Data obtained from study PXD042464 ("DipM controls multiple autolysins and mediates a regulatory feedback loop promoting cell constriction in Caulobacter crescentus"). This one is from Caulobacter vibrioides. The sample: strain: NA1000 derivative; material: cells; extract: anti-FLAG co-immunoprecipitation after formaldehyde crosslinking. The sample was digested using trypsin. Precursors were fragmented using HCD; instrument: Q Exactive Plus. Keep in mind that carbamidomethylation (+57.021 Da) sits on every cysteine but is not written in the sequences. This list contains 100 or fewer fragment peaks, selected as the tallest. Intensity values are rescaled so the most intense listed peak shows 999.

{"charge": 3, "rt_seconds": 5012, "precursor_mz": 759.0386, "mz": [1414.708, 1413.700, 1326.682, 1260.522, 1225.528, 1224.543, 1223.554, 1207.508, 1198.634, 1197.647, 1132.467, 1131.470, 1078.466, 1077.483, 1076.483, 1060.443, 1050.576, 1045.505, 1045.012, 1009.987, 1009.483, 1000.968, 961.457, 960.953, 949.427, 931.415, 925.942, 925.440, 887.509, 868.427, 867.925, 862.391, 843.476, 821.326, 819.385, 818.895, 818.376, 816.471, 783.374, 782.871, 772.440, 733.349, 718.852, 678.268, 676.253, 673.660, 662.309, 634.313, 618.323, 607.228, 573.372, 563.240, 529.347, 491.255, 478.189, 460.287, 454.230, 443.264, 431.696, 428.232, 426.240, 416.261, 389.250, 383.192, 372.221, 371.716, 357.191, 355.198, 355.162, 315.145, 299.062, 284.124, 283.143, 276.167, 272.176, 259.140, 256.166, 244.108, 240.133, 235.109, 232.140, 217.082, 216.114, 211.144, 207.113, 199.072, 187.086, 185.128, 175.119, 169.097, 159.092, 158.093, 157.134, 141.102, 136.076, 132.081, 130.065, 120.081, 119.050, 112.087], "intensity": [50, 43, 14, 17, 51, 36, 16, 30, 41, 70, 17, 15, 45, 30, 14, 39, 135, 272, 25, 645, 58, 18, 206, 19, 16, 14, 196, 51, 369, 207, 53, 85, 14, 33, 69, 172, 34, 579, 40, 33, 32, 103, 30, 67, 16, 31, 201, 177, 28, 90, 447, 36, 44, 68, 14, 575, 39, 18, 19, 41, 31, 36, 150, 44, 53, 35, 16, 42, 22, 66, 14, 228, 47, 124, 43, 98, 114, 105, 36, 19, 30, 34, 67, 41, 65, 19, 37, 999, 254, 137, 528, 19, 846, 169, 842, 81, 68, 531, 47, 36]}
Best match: ALAPADVAESEFYAGWIALTR + an aluminium ion in place of three protons (+23.958 Da) (site open)
Probability: 90%
Organism: Caulobacter vibrioides
Observed mass: 2274.094 Da
Assigned peaks:
112.087,R-NH3 immonium
120.081,F immonium
136.076,Y immonium
141.102,internal AP-CO
157.134,a(2)
158.093,y(1)-NH3
159.092,W immonium
169.097,internal AP
175.119,y(1)
185.128,b(2)
199.072,internal ES-H2O
207.113,internal YA-CO
216.114,internal GW-CO
217.082,internal ES
235.109,internal YA
240.133,internal APA
244.108,internal GW
256.166,b(3)
259.140,y(2)-NH3
276.167,y(2)
315.145,internal AGW
357.191,internal GWI
371.716,y(6)-NH3^2
372.221,y(3)-NH3
389.250,y(3)
428.232,internal AGWI
443.264,y(4)-NH3
460.287,y(4)
478.189,internal PAD[Cation:Al]VA
563.240,b(6)
573.372,y(5)
607.228,internal PAD[Cation:Al]VAE
634.313,a(7)
662.309,b(7)
733.349,b(8)
816.471,y(7)
862.391,b(9)
887.509,y(8)
931.415,b(10)-H2O
949.427,b(10)
1050.576,y(9)
1060.443,b(11)-H2O
1078.466,b(11)
1197.647,y(10)
1225.528,b(12)
1326.682,y(11)